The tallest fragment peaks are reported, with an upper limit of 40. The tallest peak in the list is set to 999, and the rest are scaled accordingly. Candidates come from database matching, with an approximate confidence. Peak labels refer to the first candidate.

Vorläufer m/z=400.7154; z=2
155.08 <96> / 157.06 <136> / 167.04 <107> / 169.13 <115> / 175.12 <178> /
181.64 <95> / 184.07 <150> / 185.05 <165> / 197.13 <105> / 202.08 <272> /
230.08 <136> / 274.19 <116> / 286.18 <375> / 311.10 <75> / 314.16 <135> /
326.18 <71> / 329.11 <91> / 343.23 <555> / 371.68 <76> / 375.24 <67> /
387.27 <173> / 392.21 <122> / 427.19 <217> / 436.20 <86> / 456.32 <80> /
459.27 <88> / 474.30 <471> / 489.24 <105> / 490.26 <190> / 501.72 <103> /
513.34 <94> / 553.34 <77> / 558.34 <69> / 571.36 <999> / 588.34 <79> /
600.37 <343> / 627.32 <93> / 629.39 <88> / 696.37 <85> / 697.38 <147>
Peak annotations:
175.12	y1 +R
274.19	y2 +V
387.27	y3 +I
474.30	y4 +S
571.36	y5 +P
286.18	y5++
230.08	b2 +ND
553.34	y5-H2O
202.08	a2
Proposed peptide: NDPSIVR, low or NDPVSLR, low
Precursor neutral mass: 799.416 Da

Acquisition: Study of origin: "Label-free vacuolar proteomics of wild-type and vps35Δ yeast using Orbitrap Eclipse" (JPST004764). Sample species: Saccharomyces cerevisiae. The sample was digested using trypsin. Precursors were fragmented using HCD; instrument: Orbitrap Eclipse.